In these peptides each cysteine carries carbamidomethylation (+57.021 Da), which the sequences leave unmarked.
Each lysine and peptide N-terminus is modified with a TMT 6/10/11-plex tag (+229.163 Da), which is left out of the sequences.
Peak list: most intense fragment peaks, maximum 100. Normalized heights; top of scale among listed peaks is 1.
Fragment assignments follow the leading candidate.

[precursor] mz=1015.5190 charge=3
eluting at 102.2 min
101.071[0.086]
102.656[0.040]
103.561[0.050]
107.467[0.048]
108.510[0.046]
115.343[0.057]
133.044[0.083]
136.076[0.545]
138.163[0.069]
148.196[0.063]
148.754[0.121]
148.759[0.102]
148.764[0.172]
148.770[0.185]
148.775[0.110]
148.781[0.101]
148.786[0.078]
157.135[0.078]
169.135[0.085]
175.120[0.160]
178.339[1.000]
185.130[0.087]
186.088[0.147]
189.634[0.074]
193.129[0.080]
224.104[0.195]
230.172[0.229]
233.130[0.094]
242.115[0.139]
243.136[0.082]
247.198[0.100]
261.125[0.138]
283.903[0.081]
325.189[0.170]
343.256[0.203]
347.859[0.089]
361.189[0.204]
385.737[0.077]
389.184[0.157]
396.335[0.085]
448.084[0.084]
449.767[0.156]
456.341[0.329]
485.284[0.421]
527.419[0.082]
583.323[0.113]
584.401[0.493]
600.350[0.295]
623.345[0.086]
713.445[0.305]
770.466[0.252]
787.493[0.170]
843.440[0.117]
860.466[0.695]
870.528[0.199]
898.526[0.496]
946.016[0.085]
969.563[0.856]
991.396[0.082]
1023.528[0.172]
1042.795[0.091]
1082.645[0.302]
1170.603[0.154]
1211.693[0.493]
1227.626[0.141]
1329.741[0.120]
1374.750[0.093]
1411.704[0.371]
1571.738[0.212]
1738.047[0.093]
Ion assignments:
- 101.071: imm. Q
- 133.044: imm. C(cam)
- 136.076: imm. Y
- 157.135: AL-CO internal
- 175.120: y1
- 185.130: AL internal
- 186.088: GQ internal
- 224.104: PSG-H2O internal
- 230.172: intact tag
- 233.130: YP-CO internal
- 242.115: PSG internal
- 243.136: LE internal
- 261.125: YP internal
- 325.189: PVQ internal
- 343.256: b1
- 389.184: PSGF internal
- 456.341: b2
- 485.284: y4-H2O
- 583.323: y5-NH3
- 584.401: b3
- 600.350: y5
- 713.445: b4
- 770.466: b5
- 843.440: y7-NH3
- 860.466: y7
- 870.528: a6
- 898.526: b6
- 969.563: b7
- 1023.528: y8
- 1082.645: b8
- 1170.603: y9
- 1211.693: b9
- 1227.626: y10
- 1374.750: b10
- 1411.704: y12
- 1571.738: y13
First choice: LLQEGQALEYVCPSGFYPYPVQTR - 0.99
Elemental formula: C137[13C]4H211N32[15N]O40S
Backbone bonds with an ion: 18 of 23
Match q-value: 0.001
Neutral mass: 3043.535 Da

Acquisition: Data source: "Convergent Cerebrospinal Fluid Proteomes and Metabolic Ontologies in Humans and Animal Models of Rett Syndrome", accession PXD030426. The study's record names Homo sapiens and Rattus norvegicus. The study compares proteomes of wild type and Mecp2 knockout rat cortex, hippocampus and cerebrospinal fluid at postnatal day 25, cerebrospinal fluid of Rett syndrome patients before and after recombinant IGF-1 treatment, and LUHMES neurons carrying Mecp2 knockout or disease-associated point mutations. Tissue and cell samples were TMT-labelled; cerebrospinal fluid was measured label-free. Only two TMT pooled runs are deposited here. Digestion enzyme: trypsin. The instrument was Orbitrap Fusion Lumos, and the fragmentation method was HCD.